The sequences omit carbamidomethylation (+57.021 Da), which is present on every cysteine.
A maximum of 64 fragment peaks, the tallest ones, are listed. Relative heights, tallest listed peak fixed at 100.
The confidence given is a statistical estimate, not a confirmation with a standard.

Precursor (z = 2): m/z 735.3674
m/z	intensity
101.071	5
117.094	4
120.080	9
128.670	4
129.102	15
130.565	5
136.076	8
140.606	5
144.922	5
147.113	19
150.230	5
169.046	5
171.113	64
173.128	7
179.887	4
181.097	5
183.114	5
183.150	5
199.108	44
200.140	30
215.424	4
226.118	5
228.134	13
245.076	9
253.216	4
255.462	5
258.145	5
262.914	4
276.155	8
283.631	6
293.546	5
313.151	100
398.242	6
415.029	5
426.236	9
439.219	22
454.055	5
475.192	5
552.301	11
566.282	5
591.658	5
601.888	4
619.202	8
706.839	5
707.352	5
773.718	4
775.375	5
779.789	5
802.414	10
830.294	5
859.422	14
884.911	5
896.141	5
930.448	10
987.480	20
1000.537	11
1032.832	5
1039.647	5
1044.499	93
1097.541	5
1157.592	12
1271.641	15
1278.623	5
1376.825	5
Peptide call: [Acetyl]-GVNIGGAGSYIYEK
ID confidence: confident
Alternatives: none close
Elemental formula: C66H100N16O22
Intensity explained: 69%
From protein: Cysteine-rich protein 2 (CRIP2, P52943)
Organism: Homo sapiens
Neutral mass: 1468.720 Da
Order not shown by the fragments: G1-V2, G8-Y10
Identified fragments: y1 +K at 147.113; y2 +E at 276.155; y3 +Y at 439.219; y4 +I at 552.301; y7 +GSY at 859.422; y8 +A at 930.448; y9 +G at 987.480; y10 +G at 1044.499; y11 +I at 1157.592; y12 +N at 1271.641; b2 +[Acetyl]-GV at 199.108; b3 +N at 313.151; b4 +I at 426.236; y1-H2O at 129.102; y2-H2O at 258.145; b2-H2O at 181.097; a2 at 171.113; a4 at 398.242; internal-NI-CO at 200.140; internal-NI at 228.134; immonium Y at 136.076

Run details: The sample derives from Homo sapiens. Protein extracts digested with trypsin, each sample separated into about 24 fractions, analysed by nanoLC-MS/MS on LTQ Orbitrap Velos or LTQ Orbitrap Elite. Digestion protease: trypsin. Fragmented using HCD.